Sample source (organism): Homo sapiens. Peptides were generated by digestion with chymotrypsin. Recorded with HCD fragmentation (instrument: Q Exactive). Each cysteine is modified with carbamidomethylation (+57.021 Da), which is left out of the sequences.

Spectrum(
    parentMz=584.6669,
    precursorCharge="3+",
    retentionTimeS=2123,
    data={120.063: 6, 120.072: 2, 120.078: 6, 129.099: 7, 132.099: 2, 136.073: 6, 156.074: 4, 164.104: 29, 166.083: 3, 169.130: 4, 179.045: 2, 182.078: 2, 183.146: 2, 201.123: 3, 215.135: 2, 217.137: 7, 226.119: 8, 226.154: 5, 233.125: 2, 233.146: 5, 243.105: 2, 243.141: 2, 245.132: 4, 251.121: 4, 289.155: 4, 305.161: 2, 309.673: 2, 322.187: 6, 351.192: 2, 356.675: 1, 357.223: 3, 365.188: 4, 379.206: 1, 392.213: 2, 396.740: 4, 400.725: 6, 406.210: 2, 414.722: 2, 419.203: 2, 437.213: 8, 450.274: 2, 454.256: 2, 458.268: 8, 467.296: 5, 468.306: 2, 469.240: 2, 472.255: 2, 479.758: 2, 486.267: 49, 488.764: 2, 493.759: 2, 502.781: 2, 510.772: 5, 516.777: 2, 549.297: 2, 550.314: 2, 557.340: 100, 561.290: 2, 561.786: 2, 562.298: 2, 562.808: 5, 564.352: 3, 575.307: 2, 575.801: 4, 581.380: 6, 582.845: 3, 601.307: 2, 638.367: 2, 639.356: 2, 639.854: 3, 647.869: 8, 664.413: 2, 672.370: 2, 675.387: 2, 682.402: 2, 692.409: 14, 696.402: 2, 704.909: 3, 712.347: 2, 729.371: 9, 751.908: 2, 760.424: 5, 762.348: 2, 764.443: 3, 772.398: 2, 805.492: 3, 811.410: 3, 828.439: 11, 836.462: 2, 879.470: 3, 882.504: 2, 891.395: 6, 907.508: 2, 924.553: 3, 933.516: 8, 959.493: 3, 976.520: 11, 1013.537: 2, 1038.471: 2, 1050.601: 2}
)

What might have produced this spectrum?
LMNKNQVPKLQPQIT
Posterior probability: 0.99
Close rivals: -

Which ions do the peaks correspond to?
828.439  b7+
729.371  b6+
647.869  b11++
217.137  a2+
760.424  b13++
233.146  y2+
245.132  b2+
365.188  b6++
924.553  y8+
811.410  b7-NH3+
639.854  b11-NH3++ iso1
751.908  b13-NH3++
696.402  b12++
406.210  b7-NH3++
215.135  y2-H2O+
712.347  b6-NH3+
639.356  b11-NH3++
414.722  b7++
601.307  b5+
356.675  b6-NH3++

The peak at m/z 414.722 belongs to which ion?
Identity of m/z 414.722: b7++ - the first 7 residues (LMNKNQV), charge 2+.